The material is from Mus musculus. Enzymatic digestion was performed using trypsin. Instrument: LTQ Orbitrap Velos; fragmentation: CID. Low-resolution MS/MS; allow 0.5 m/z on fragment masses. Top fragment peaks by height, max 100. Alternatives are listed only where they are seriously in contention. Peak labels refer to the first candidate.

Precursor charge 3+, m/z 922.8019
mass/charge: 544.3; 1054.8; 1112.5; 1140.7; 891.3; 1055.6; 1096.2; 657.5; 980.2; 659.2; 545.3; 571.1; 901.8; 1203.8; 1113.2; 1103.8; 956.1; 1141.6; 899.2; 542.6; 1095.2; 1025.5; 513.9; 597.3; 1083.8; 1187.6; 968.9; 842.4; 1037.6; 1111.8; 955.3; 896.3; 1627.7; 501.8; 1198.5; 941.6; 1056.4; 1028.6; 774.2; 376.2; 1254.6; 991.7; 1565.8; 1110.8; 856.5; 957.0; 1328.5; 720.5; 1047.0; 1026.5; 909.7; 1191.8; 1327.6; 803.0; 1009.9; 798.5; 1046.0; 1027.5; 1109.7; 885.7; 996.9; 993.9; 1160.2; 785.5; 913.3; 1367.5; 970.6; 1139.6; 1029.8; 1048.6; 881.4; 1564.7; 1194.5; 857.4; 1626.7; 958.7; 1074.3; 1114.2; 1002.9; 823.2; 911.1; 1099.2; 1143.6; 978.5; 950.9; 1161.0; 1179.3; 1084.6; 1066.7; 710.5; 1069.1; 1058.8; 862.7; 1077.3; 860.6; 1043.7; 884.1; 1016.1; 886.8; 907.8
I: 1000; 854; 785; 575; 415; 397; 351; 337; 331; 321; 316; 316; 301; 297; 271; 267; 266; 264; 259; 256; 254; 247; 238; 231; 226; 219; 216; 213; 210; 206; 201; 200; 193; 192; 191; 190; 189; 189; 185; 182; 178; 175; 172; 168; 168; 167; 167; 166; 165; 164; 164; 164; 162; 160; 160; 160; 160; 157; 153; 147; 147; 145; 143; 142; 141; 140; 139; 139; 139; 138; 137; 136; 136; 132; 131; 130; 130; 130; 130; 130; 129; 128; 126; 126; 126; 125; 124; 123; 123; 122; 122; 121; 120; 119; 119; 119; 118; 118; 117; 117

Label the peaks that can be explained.
* 376.2 = y_1+
* 544.3 = y_3+
* 545.3 = y_3+ 13C
* 571.1 = y_10++
* 657.5 = y_4+
* 659.2 = b_6+
* 720.5 = y_12++
* 785.5 = y_5+
* 842.4 = b_15++ or y_6+
* 991.7 = b_19++
* 1054.8 = y_18++
* 1083.8 = y_9+
* 1084.6 = y_9+ 13C
* 1112.5 = b_21++
* 1140.7 = y_10+
* 1141.6 = y_10+ 13C
* 1198.5 = b_11+
* 1327.6 = b_12+
* 1328.5 = b_12+ 13C
* 1626.7 = b_14+

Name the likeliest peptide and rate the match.
C[Nethylmaleimide]SATGNPTPMLEWIGGPSGQLPAK[TMT6plex]
Certainty: 0.99

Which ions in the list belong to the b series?
b6, b11, b12, b14, b19 and b21.

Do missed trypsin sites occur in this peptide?
Missed cleavages: none.

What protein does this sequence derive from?
Basement membrane-specific heparan sulfate proteoglycan core protein (Hspg2, Q05793), residues 1886 to 1909.

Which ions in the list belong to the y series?
y1, y3, y4, y5, y9, y10, y12 and y18.